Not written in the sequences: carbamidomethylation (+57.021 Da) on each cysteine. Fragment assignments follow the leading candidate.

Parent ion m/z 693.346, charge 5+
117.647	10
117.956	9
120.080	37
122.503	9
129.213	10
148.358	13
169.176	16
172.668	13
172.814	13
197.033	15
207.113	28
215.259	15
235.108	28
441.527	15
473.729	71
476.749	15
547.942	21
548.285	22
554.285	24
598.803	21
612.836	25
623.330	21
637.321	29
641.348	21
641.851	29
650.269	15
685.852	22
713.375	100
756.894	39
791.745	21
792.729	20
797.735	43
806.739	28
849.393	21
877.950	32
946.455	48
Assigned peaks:
m/z 473.729: y8++
m/z 946.455: y8+
m/z 120.080: imm(F)
m/z 637.321: b10++
m/z 806.739: b21+++
m/z 685.852: b11++
m/z 849.393: y7+
Interpretation: LREKHGEEFFPTSNSLLHGTHVPSTEEIDR
Conf.: 0.60

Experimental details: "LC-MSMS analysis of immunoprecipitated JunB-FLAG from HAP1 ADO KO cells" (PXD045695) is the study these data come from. The material is from Homo sapiens. The sample: strain: HAP1; material: cells; genotype: ADO knockout, transfected with JUNB-FLAG plasmid; health: chronic myelogenous leukemia derived cell line; treatment: non-targeting control siRNA; dose: 25 nM siRNA; medium: IMDM; extract: JUNB-FLAG immunoprecipitation (Flag-Trap), Arg-C digest. Peptides were fragmented with HCD and the spectra were recorded on Orbitrap Eclipse.